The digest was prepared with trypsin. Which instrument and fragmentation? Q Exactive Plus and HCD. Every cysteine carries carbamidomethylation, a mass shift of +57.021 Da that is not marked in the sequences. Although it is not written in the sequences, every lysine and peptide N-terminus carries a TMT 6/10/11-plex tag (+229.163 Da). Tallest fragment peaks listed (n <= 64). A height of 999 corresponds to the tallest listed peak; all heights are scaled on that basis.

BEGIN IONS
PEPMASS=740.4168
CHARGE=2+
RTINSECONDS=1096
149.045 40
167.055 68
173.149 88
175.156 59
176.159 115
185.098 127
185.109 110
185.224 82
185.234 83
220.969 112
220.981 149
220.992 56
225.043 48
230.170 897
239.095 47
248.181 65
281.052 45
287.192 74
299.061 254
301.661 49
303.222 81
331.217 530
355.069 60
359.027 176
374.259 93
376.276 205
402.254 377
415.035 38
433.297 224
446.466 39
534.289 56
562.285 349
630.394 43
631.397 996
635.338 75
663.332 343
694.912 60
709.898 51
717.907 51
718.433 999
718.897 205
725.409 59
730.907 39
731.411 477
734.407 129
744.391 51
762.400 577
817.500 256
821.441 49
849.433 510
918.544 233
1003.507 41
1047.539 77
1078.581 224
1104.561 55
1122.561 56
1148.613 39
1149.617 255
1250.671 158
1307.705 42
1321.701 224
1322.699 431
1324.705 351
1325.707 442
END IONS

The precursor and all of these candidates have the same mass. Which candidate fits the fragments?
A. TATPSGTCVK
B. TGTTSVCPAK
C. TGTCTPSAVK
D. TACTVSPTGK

Candidate D. Matched b and y ions per candidate: 6 for A, 4 for B, 4 for C and 16 for D.

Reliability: almost certain, 99%
Identified fragments: intact tag (230.170); a1 (303.222); b1 (331.217); a2 (374.259); y1 (376.276); b2 (402.254); y2 (433.297); a3 (534.289); b3 (562.285); y4 (631.397); a4 (635.338); b4 (663.332); y5 (718.433); prec-H2O++ (731.411); a5 (734.407); b5-H2O (744.391); b5 (762.400); y6 (817.500); a6 (821.441); b6 (849.433); y7 (918.544); b8 (1047.539); y8 (1078.581); b9 (1104.561); y9 (1149.617)